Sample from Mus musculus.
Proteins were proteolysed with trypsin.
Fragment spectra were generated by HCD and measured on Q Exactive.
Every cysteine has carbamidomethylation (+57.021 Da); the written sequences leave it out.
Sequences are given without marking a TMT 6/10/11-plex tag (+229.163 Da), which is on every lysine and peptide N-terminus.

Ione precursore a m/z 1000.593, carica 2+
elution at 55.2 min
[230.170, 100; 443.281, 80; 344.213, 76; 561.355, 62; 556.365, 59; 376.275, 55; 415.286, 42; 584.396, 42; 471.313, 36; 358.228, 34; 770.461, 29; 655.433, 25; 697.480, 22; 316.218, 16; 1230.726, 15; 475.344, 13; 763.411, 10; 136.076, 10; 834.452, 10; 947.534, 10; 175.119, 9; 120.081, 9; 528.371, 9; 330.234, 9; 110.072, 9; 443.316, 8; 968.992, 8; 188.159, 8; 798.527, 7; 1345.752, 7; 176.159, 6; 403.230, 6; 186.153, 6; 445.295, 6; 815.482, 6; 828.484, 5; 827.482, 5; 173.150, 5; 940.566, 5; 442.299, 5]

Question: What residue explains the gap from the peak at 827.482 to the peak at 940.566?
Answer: Peak-to-peak difference 113.084; matches leucine or isoleucine (L/I), residue mass 113.084.

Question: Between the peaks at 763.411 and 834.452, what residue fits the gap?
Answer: The interval measures 71.041 and matches alanine (A), residue mass 71.037.

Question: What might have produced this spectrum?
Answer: NVIVN(deam)GLILASDGQK
Assignment confidence: secure, 99%

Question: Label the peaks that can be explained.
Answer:
  230.17 cleaved tag
  316.22 a1
  344.21 b1
  376.28 y1
  415.29 a2
  443.28 b2
  528.37 a3
  556.37 b3
  561.36 y3
  655.43 b4
  763.41 y5
  770.46 b5
  827.48 b6
  828.48 b6 13C
  834.45 y6
  940.57 b7
  947.53 y7
  1230.73 y10
  1345.75 y11

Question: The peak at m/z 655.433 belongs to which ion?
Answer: m/z 655.433 is identified as b4, representing the first 4 residues (NVIV), charge 1+.